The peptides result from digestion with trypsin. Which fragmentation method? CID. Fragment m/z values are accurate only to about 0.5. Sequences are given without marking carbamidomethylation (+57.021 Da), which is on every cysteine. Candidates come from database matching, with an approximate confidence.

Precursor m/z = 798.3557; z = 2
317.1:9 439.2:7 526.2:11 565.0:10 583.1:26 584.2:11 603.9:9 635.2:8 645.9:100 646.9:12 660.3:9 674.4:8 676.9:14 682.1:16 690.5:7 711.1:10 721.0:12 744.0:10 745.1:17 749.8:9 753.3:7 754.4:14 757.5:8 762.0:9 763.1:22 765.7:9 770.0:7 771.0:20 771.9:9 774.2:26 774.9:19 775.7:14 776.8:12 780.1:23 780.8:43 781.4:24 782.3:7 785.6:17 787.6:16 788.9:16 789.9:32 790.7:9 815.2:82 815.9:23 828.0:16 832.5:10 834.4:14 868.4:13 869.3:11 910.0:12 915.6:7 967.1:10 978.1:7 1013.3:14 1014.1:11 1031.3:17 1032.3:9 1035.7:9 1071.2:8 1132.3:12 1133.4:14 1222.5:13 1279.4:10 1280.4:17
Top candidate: GCVFTYDAVGSYEK
How sure: high
Formula: C71H102N16O24S | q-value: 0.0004 | Precursor neutral mass: 1594.697 Da
Fragment annotation: b3 = 317.1, y3 = 439.2, y4 = 526.2, b5 = 565.0, y5 = 583.1, y5+i = 584.2, y6 = 682.1, y7 = 753.3, y13²⁺ = 770.0, a7 = 815.2, y8 = 868.4, b9 = 1013.3, b9+i = 1014.1, y9 = 1031.3, y9+i = 1032.3, y10 = 1132.3, y11 = 1279.4